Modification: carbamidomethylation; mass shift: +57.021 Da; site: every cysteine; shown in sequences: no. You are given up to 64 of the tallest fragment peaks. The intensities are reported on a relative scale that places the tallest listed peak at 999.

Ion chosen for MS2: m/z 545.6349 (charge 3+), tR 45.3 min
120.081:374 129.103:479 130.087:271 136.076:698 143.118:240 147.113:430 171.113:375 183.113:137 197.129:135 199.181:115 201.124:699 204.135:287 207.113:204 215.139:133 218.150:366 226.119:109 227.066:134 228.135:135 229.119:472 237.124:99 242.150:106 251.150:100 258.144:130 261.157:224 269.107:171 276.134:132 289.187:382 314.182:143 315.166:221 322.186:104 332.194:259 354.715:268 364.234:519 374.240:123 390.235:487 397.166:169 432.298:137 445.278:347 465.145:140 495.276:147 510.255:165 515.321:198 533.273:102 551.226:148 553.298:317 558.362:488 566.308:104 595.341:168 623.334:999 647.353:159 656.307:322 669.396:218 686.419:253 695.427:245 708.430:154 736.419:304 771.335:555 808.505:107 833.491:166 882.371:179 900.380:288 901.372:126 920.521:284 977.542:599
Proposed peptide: VELNNEQIHALLNK
Conf.: 99%
Mods: none; Chemical formula: C71H119N21O23; Mass error: +2.5 ppm; Share of listed intensity explained: 22%; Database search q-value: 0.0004
Ions assigned: a2 = 201.124; y5 = 558.362; y1-H2O = 129.103; b2 = 229.119; y1 = 147.113; y1-NH3 = 130.087; y6 = 695.427; y2 = 261.157; y11++ = 647.353; y3 = 374.240; y7 = 808.505

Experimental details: The peptides come from proteins digested with trypsin. MS2 fragmentation method: HCD.